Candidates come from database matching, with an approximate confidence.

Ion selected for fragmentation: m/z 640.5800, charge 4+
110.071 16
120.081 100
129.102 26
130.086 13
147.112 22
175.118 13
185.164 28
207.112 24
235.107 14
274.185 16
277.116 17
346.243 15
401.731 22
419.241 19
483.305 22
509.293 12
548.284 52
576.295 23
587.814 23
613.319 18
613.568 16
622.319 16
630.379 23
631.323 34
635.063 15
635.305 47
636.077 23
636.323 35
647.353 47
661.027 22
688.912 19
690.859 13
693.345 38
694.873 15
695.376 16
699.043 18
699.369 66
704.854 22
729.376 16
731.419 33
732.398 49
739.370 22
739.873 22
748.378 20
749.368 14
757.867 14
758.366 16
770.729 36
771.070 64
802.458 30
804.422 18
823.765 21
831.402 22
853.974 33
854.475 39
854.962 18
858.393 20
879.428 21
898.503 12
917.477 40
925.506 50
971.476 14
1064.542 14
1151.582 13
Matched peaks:
147.11 → y1+ +K
346.24 → y3+ +AK
483.31 → y4+ +H
630.38 → y5+ +F
731.42 → y6+ +T
802.46 → y7+ +A
401.73 → y7++
917.48 → y8+ +D
1064.54 → y9+ +F
1151.58 → y10+ +S
576.30 → y10++
693.35 → y12++ +SF
757.87 → y13++ +E
831.40 → y14++ +F
898.50 → b8+
587.81 → b10++ +FE
631.32 → b11++ +S
704.85 → b12++ +F
748.38 → b13++ +S
548.28 → b14+++ +F
879.43 → b15++ +D
129.10 → y1-H2O+
130.09 → y1-NH3+
622.32 → b11-H2O++
739.37 → b13-H2O++
739.87 → b13-NH3++
636.08 → prec-H2O++++
636.32 → prec-NH3++++
207.11 → internal-SF-CO
235.11 → internal-SF
277.12 → internal-EF
110.07 → imm(H)
120.08 → imm(F)
758.37 → y13++ M+1
ID: VNRKVATEFESFSFDATFHAKK
Match confidence: 0.99
Chemical formula: C117H175N31O34
Cleavages seen: 13 of 21
Precursor neutral mass: 2558.291 Da

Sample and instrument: Species: Homo sapiens. Enzymatic digestion was performed using trypsin. Fragmented using HCD.